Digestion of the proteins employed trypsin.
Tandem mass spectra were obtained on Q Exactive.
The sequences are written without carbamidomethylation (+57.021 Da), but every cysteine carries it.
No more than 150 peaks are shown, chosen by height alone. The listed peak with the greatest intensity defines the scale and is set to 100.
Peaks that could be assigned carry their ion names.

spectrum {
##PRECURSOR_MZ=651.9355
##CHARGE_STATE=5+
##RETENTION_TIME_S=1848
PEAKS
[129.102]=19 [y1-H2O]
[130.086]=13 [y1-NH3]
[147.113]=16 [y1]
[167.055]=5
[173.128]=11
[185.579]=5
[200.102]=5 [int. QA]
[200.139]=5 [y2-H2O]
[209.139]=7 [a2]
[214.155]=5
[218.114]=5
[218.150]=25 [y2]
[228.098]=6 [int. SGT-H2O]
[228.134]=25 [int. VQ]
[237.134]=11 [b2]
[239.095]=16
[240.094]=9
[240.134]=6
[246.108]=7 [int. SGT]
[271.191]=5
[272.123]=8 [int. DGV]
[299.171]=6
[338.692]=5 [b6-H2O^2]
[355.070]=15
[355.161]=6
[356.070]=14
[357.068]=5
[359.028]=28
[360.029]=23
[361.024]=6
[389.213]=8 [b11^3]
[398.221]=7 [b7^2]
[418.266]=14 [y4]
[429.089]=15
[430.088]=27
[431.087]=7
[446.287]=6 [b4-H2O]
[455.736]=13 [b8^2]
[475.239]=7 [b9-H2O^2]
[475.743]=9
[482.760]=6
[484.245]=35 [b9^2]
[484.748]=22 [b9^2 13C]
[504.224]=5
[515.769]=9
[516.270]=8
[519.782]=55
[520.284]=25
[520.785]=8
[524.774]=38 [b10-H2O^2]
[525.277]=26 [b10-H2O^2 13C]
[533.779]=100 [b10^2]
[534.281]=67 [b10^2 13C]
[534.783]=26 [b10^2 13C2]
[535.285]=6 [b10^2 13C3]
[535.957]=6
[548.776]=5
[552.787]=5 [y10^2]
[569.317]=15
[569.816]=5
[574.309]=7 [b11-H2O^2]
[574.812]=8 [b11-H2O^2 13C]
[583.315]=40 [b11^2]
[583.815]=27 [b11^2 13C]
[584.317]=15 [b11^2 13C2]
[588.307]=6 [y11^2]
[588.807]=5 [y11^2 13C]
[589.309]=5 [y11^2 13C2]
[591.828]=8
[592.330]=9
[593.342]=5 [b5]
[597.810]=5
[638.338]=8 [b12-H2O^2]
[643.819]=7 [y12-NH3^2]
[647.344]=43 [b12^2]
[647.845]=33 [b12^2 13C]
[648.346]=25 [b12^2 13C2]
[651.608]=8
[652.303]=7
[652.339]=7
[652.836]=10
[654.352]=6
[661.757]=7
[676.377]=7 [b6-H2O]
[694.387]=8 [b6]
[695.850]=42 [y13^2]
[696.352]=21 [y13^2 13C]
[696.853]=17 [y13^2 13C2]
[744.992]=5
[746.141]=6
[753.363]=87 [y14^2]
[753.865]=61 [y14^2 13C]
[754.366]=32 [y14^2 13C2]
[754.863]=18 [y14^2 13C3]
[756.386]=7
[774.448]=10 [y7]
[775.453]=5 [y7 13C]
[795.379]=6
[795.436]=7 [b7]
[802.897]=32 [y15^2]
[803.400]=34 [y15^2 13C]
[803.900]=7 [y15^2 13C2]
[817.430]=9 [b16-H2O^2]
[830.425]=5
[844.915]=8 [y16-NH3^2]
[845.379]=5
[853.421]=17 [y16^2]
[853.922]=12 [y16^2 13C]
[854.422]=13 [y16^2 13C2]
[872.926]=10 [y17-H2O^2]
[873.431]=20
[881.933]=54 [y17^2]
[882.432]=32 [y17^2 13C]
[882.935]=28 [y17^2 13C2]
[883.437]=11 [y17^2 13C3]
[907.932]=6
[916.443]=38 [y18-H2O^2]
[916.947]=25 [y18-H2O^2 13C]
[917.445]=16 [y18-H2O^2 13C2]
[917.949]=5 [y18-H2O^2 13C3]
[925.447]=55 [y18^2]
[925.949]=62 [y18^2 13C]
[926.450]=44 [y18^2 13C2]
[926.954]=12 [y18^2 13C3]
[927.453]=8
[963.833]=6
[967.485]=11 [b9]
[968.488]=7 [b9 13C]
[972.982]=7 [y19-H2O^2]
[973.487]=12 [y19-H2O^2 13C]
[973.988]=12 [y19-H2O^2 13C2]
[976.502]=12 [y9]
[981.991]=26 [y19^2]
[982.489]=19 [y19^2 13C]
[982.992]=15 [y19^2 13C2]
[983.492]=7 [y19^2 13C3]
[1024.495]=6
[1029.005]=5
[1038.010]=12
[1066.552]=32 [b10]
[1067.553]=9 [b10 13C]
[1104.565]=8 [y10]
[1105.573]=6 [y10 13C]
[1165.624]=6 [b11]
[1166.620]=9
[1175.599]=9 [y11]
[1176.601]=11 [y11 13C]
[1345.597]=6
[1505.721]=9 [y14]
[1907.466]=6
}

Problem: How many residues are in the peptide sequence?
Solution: 31 residues.

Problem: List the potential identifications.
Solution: HVKVETTDGVVQLSGTVDSQAQSDRAESIAK
ID confidence: firm, 99%

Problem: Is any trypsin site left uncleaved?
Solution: missed=2; after K3 and R25.